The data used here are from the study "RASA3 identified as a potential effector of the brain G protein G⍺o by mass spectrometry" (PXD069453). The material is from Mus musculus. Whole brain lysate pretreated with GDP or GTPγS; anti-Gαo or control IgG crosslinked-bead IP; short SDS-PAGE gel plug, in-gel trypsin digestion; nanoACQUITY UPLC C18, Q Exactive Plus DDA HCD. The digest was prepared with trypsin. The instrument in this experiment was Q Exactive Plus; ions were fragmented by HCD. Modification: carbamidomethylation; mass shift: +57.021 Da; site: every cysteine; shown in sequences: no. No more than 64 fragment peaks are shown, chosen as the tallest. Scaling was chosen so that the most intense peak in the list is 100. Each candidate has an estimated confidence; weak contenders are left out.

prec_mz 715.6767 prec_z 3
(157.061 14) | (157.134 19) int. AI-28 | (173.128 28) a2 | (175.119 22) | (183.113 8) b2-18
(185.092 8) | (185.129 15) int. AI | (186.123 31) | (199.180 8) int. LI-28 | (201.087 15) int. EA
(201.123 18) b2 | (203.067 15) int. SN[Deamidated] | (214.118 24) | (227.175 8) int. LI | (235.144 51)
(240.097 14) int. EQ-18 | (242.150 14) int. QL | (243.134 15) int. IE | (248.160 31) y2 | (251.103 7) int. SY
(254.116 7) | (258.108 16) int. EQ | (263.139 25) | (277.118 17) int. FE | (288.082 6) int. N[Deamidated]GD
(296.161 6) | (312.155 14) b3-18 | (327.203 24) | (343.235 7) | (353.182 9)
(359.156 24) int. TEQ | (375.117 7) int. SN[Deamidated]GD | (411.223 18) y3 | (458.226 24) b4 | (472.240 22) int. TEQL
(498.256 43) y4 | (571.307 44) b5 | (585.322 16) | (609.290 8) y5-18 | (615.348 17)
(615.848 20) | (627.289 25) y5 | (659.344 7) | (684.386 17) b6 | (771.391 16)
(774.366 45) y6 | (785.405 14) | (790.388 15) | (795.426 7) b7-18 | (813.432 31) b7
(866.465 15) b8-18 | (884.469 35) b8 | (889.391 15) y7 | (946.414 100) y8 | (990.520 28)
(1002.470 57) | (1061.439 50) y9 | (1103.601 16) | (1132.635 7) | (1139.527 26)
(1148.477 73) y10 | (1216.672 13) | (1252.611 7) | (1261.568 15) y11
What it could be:
1. VTEQLIEAISN[Deamidated]GDFESYTK | 99%
Modifications: deamidation on N11
Precursor error: -3.7 ppm
Cleavages seen: 15 of 18
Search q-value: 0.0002
Protein's organism: Mus musculus
Neutral mass: 2144.008 Da
Order not fixed by the main ion series: V1-T2, E3-Q4, T18-K19